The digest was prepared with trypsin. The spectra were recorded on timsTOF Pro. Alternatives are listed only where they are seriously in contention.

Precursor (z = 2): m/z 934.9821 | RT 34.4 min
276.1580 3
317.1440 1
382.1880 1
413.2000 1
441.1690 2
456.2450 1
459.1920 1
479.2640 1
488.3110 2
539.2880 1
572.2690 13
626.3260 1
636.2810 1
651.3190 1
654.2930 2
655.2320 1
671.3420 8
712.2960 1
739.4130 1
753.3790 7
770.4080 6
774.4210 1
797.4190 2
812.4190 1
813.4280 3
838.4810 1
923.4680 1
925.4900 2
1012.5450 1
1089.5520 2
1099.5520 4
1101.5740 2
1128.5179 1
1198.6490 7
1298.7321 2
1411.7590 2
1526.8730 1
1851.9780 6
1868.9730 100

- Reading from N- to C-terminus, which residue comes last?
  Lysine, symbol K.

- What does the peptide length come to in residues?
  The peptide is 17 residues long.

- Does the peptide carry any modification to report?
  The answer is no.

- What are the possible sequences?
    NETNIVVSSSVNHLVEK 99%

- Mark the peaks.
  276.1580,y2
317.1440,a3
479.2640,internal HLVE
488.3110,y4
572.2690,b5
671.3420,b6
739.4130,y6
753.3790,b7-NH3
770.4080,b7
797.4190,b15^2+
838.4810,y7
1012.5450,y9
1198.6490,y11
1868.9730,parent

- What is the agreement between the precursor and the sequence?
  -7.7 ppm, based on a calculated m/z of 934.9893.